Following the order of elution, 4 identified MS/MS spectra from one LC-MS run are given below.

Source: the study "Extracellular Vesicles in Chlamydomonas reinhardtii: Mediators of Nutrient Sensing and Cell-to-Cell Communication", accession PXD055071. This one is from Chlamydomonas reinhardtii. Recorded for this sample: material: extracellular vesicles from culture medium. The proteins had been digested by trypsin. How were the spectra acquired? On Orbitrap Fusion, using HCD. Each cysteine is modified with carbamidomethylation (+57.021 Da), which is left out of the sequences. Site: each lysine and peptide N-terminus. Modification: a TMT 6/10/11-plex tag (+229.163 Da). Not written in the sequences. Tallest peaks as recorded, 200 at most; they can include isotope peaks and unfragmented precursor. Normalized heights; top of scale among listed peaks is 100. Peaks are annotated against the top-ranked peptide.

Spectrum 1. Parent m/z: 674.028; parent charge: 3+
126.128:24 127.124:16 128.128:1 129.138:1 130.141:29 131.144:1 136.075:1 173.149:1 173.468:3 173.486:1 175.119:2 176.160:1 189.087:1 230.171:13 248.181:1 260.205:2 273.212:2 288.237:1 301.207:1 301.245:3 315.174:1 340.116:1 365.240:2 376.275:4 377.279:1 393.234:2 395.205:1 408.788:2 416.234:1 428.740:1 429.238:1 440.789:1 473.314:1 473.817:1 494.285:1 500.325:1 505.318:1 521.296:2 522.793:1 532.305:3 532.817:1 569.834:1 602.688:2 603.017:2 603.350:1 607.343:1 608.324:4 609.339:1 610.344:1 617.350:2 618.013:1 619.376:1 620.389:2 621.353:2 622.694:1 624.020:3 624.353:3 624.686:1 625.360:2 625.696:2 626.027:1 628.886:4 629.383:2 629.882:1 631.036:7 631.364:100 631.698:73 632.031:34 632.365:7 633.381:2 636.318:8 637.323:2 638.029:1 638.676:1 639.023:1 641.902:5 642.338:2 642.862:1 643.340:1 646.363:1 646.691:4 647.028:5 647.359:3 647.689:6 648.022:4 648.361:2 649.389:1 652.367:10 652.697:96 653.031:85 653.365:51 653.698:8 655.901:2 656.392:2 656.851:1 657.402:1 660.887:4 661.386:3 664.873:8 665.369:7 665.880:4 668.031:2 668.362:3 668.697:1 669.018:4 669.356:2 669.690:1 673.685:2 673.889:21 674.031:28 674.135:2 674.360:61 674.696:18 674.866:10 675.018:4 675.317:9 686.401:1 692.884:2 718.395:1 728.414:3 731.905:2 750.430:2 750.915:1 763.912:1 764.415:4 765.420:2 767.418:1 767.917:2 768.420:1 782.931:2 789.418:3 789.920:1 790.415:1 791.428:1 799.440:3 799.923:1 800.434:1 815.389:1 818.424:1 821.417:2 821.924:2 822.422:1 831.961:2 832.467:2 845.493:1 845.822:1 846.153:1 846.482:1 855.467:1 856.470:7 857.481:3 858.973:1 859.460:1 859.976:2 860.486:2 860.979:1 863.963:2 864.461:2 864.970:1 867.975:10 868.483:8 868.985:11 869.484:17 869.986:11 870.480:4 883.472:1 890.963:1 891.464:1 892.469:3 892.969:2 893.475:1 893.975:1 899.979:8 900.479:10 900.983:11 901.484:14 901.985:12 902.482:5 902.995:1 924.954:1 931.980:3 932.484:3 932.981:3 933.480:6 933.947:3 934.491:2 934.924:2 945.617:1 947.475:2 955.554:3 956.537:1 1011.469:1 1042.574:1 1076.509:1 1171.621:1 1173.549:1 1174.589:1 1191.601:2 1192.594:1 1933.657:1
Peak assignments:
m/z 126.128: reporter ion
m/z 127.124: reporter ion
m/z 128.128: reporter ion
m/z 129.138: reporter ion
m/z 130.141: reporter ion
m/z 131.144: reporter ion
m/z 136.075: imm. Y
m/z 230.171: tag ion
m/z 365.240: a1
m/z 376.275: y1
m/z 377.279: y1+i
m/z 393.234: b1
m/z 408.788: y3-CH4SO²⁺
m/z 440.789: y3²⁺
m/z 473.314: y4-CH4SO²⁺
m/z 473.817: y4-CH4SO²⁺+i
m/z 505.318: y4²⁺
m/z 521.296: b2
m/z 569.834: y5²⁺
m/z 608.324: a3
m/z 619.376: y6²⁺
m/z 636.318: b3
m/z 637.323: b3+i
m/z 652.697: prec-CH4SO³⁺
m/z 653.031: prec-CH4SO³⁺+i
m/z 653.365: prec-CH4SO³⁺+2i
m/z 653.698: prec-CH4SO³⁺+3i
m/z 660.887: y7-CH4SO²⁺
m/z 661.386: y7-CH4SO²⁺+i
m/z 668.031: prec-H2O³⁺
m/z 668.362: prec-NH3³⁺
m/z 668.697: prec-NH3³⁺+i
m/z 674.031: prec³⁺
m/z 674.360: prec³⁺+i
m/z 674.696: prec³⁺+2i
m/z 692.884: y7²⁺
m/z 818.424: b5-CH4SO
m/z 945.617: y4-CH4SO
m/z 947.475: b6-CH4SO
m/z 1011.469: b6
m/z 1076.509: b7-CH4SO
Candidate peptides:
* YQDM[+15.9949]VEEM[+15.9949]KK (90%)
Bond coverage: 8 of 9
Organism: Chlamydomonas reinhardtii

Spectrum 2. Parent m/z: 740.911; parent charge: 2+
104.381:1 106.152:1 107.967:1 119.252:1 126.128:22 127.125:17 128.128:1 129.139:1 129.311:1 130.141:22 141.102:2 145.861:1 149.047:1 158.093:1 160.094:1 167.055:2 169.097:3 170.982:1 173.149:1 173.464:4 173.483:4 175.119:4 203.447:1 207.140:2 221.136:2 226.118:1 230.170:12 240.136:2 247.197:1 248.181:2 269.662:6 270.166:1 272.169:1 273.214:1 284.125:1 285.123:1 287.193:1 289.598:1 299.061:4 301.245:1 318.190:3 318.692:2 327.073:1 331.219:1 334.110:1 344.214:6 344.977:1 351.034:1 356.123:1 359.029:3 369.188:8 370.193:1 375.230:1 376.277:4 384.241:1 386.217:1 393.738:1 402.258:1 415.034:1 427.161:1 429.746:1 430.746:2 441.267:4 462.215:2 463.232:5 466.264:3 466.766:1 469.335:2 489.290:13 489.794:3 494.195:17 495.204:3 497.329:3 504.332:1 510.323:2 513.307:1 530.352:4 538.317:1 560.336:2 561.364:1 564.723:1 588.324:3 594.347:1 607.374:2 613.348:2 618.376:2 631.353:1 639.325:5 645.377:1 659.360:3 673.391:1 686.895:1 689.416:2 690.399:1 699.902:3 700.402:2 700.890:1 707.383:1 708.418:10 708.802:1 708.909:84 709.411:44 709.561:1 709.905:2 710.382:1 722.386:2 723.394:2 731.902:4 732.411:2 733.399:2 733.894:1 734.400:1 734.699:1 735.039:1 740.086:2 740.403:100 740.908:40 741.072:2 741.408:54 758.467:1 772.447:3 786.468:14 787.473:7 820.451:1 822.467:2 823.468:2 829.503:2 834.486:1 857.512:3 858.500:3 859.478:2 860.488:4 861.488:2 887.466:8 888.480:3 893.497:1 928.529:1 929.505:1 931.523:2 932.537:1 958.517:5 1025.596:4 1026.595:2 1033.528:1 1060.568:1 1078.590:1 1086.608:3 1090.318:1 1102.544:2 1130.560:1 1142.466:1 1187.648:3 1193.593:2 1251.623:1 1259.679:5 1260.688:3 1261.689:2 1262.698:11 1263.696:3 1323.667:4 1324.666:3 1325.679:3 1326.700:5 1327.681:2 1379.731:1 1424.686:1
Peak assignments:
m/z 126.128: reporter ion
m/z 127.125: reporter ion
m/z 128.128: reporter ion
m/z 129.139: reporter ion
m/z 130.141: reporter ion
m/z 230.170: tag ion
m/z 331.219: b1
m/z 376.277: y1
m/z 441.267: b2-H2O
m/z 530.352: y3-CH4SO
m/z 560.336: a3
m/z 588.324: b3
m/z 594.347: y3
m/z 645.377: y4-CH4SO
m/z 659.360: b4
m/z 708.909: prec-CH4SO²⁺
m/z 709.411: prec-CH4SO²⁺+i
m/z 731.902: prec-H2O²⁺
m/z 740.908: prec²⁺
m/z 741.408: prec²⁺+i
m/z 758.467: y5-CH4SO
m/z 772.447: b5
m/z 822.467: y5
m/z 823.468: y5+i
m/z 829.503: y6-CH4SO
m/z 859.478: a6
m/z 887.466: b6
m/z 893.497: y6
m/z 958.517: b7
m/z 1086.608: y8-CH4SO
Candidate peptides:
* TQEALDAM[+15.9949]K (90%)
Bond coverage: 7 of 8
Organism: Chlamydomonas reinhardtii

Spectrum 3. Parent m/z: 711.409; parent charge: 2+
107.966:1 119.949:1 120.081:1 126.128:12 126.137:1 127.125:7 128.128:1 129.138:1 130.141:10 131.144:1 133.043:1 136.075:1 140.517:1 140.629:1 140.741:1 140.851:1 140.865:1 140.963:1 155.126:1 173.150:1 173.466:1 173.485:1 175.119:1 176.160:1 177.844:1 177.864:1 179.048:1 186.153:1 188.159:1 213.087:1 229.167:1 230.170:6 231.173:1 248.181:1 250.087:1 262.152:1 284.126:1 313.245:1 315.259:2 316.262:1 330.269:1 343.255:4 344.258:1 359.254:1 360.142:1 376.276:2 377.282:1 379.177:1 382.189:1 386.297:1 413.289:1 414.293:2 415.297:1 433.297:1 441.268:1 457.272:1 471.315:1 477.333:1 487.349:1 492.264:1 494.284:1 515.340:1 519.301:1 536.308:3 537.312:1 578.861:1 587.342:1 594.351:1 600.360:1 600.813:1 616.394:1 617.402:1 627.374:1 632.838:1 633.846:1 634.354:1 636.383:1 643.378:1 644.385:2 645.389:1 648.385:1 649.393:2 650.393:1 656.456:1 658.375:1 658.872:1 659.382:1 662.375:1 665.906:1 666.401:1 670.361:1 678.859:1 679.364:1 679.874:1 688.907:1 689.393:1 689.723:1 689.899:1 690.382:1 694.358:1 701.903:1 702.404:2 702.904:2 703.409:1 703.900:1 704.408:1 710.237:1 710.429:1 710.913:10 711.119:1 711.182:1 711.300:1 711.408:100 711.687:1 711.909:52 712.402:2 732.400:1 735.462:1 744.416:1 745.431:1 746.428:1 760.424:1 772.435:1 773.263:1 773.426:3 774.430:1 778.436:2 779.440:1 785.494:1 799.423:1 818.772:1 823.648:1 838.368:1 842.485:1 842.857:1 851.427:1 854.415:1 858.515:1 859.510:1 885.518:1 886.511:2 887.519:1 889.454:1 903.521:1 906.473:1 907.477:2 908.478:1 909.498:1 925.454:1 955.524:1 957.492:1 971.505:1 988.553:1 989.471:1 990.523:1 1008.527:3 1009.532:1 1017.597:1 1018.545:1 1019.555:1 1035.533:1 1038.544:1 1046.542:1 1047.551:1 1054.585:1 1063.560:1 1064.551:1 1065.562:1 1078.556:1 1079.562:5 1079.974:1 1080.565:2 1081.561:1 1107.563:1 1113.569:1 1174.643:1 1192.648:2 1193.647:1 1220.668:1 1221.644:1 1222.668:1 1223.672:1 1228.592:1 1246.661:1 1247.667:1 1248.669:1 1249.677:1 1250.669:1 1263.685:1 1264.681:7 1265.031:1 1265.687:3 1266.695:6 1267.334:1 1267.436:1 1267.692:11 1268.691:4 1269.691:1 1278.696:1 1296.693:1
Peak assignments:
m/z 126.128: reporter ion
m/z 127.125: reporter ion
m/z 128.128: reporter ion
m/z 129.138: reporter ion
m/z 130.141: reporter ion
m/z 131.144: reporter ion
m/z 133.043: imm. C(cam)
m/z 230.170: tag ion
m/z 231.173: tag ion+i
m/z 315.259: a1
m/z 316.262: a1+i
m/z 343.255: b1
m/z 344.258: b1+i
m/z 359.254: y1-NH3
m/z 360.142: internal TEE
m/z 376.276: y1
m/z 377.282: y1+i
m/z 386.297: a2
m/z 414.293: b2
m/z 415.297: b2+i
m/z 487.349: a3
m/z 515.340: b3
m/z 536.308: y2
m/z 537.312: y2+i
m/z 644.385: b4
m/z 645.389: b4+i
m/z 649.393: y3
m/z 650.393: y3+i
m/z 702.404: prec-H2O²⁺
m/z 702.904: prec-H2O²⁺+i
m/z 703.409: prec-H2O²⁺+2i
m/z 711.408: prec²⁺
m/z 711.909: prec²⁺+i
m/z 745.431: a5
m/z 746.428: a5+i
m/z 760.424: y4-H2O
m/z 773.426: b5
m/z 774.430: b5+i
m/z 778.436: y4
m/z 779.440: y4+i
m/z 858.515: a6
m/z 859.510: a6+i
m/z 886.511: b6
m/z 887.519: b6+i
m/z 907.477: y5
m/z 908.478: y5+i
m/z 990.523: y6-H2O
m/z 1008.527: y6
m/z 1009.532: y6+i
m/z 1018.545: a7
m/z 1019.555: a7+i
m/z 1046.542: b7
m/z 1047.551: b7+i
m/z 1079.562: y7
m/z 1080.565: y7+i
m/z 1081.561: y7+2i
Candidate peptides:
* LATEELCK (99%)
Bond coverage: 7 of 7
Organism: Chlamydomonas reinhardtii

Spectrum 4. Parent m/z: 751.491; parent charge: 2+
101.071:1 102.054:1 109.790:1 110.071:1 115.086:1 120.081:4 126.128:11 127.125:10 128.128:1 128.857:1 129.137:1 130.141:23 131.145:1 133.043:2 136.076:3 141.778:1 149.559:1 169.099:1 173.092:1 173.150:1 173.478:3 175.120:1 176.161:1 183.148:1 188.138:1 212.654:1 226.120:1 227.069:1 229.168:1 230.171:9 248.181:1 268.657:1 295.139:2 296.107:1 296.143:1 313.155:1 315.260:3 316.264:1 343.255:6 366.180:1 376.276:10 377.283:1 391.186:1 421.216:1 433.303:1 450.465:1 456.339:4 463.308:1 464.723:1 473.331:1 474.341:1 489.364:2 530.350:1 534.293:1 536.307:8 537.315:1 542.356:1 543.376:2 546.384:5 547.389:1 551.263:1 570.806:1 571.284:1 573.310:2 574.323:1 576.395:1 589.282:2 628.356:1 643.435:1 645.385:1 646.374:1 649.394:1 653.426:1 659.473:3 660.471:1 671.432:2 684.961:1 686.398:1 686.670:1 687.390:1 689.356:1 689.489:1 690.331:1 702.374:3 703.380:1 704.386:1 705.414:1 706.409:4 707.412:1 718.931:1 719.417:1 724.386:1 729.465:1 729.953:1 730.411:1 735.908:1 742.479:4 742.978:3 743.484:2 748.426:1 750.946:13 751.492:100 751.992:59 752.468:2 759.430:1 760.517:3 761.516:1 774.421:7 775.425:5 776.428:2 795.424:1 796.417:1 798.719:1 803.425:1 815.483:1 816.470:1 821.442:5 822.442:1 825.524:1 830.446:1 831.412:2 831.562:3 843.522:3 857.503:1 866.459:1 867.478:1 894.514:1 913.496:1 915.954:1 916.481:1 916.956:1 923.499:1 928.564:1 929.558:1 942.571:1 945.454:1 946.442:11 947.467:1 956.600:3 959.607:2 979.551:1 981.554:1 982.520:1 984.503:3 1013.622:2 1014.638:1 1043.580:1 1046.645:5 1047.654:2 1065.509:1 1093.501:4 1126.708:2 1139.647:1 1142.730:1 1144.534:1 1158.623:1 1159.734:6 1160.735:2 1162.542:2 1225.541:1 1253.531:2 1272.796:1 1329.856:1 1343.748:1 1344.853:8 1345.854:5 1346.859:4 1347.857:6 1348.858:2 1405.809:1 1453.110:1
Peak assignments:
m/z 101.071: imm. Q
m/z 126.128: reporter ion
m/z 127.125: reporter ion
m/z 128.128: reporter ion
m/z 129.137: reporter ion
m/z 130.141: reporter ion
m/z 131.145: reporter ion
m/z 230.171: tag ion
m/z 315.260: a1
m/z 316.264: a1+i
m/z 343.255: b1
m/z 376.276: y1
m/z 377.283: y1+i
m/z 456.339: b2
m/z 489.364: y2
m/z 543.376: b3
m/z 546.384: y3
m/z 547.389: y3+i
m/z 643.435: a4
m/z 653.426: b4-H2O
m/z 659.473: y4
m/z 660.471: y4+i
m/z 671.432: b4
m/z 742.479: b5
m/z 743.484: b5+i
m/z 751.492: prec²⁺
m/z 751.992: prec²⁺+i
m/z 760.517: y5
m/z 761.516: y5+i
m/z 831.562: y6
m/z 843.522: b6
m/z 942.571: y7-NH3
m/z 956.600: b7
m/z 959.607: y7
m/z 1013.622: b8
m/z 1046.645: y8
m/z 1047.654: y8+i
m/z 1126.708: b9
m/z 1159.734: y9
m/z 1160.735: y9+i
Candidate peptides:
* ILSQATLGLK (99%)
Bond coverage: 9 of 9